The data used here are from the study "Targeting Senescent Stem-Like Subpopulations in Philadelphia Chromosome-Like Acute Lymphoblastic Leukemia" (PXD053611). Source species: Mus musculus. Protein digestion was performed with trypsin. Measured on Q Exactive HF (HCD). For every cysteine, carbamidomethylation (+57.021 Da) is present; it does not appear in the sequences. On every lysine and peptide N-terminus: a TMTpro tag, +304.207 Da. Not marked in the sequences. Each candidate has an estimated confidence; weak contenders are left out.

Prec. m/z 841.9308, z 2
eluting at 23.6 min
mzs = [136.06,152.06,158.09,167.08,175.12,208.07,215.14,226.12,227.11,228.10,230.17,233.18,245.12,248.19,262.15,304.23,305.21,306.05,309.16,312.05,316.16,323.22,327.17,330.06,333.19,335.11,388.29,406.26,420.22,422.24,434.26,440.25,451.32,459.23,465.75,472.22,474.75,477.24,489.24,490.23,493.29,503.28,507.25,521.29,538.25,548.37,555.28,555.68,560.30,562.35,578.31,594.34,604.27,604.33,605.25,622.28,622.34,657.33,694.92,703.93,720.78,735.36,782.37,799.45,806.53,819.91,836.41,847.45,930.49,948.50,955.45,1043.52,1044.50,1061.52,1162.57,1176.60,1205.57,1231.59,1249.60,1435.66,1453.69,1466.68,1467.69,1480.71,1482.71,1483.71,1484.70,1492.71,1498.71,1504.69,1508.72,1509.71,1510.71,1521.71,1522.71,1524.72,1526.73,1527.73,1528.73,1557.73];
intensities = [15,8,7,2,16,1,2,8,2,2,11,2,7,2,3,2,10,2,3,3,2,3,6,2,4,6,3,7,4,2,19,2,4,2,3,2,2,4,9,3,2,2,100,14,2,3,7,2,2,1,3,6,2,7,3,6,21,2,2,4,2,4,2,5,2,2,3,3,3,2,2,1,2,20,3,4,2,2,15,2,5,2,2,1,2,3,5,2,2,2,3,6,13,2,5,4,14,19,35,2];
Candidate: ESTPQTLDSSASR [99%]
Modifications: only the fixed ones; Calculated monoisotopic mass: 1681.8443 Da; Error: +1.6 ppm; Bonds covered: 11 of 12; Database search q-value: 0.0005; Neutral mass: 1681.847 Da
Labelled peaks: 175.12 y1 +R; 262.15 y2 +S; 333.19 y3 +A; 420.22 y4 +S; 507.25 y5 +S; 622.28 y6 +D; 735.36 y7 +L; 836.41 y8 +T; 1061.52 y10 +PQ; 1162.57 y11 +T; 1249.60 y12 +S; 434.26 b1 +E; 521.29 b2 +S; 622.34 b3 +T; 847.45 b5 +PQ; 948.50 b6 +T; 1176.60 b8 +LD; 158.09 y1-NH3; 245.12 y2-NH3; 316.16 y3-NH3; 489.24 y5-H2O; 490.23 y5-NH3; 604.27 y6-H2O; 605.25 y6-NH3; 1043.52 y10-H2O; 1044.50 y10-NH3; 1231.59 y12-H2O; 503.28 b2-H2O; 604.33 b3-H2O; 930.49 b6-H2O; 406.26 a1; 493.29 a2; 594.34 a3; 215.14 int. TL; 226.12 int. PQ; 309.16 int. TPQ-H2O; 327.17 int. TPQ; 440.25 int. PQTL; 555.28 int. PQTLD; 305.21 tag ion